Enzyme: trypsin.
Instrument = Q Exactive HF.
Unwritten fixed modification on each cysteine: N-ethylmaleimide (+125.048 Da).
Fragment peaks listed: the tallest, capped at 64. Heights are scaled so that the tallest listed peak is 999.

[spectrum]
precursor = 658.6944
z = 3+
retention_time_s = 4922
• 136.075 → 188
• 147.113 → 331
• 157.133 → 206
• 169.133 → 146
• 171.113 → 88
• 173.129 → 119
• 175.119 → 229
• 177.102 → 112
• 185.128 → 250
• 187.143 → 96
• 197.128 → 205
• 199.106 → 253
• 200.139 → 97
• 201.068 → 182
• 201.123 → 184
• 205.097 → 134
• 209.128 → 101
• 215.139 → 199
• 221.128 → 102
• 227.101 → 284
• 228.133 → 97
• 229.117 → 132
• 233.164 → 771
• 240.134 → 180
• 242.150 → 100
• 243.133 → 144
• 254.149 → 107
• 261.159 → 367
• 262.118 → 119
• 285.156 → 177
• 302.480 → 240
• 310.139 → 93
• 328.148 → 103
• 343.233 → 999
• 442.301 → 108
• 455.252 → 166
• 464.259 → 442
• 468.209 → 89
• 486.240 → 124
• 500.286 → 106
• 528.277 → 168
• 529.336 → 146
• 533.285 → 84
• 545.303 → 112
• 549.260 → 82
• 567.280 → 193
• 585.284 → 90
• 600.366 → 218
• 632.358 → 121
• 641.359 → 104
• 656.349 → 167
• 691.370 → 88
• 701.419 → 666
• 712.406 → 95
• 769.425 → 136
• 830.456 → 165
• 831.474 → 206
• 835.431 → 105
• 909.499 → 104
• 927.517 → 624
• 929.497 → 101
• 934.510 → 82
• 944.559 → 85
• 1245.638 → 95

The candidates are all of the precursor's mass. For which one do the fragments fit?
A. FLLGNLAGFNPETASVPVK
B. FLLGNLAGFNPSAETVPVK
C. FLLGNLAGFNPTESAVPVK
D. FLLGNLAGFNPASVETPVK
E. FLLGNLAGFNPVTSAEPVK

A, sequence FLLGNLAGFNPETASVPVK. Totals of matched b and y ions: 12 for A, 9 for B, 10 for C, 8 for D and 8 for E.

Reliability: 99%
Matched peaks:
  343.23 y3
  233.16 a2
  701.42 y7
  927.52 y9
  464.26 y9^2
  261.16 b2
  147.11 y1
  227.10 int. PE
  199.11 int. PE-CO
  185.13 int. LA
  600.37 y6
  157.13 int. LA-CO
  197.13 int. VP
  285.16 int. LGN
  528.28 b5-NH3
  455.25 y9-H2O^2
  830.46 y8
  169.13 int. VP-CO
  529.34 y5
  769.43 b8-NH3
  205.10 int. GF
  262.12 int. FN
  177.10 int. GF-CO
  545.30 b5
  442.30 y4
  641.36 b6-NH3
  909.50 y9-H2O
  328.15 int. PET
  242.15 int. LAG
  200.14 int. NL-CO
  228.13 int. NL
  712.41 b7-NH3
  1245.64 y12
  310.14 int. PET-H2O
  585.28 int. PETASV
  171.11 int. LG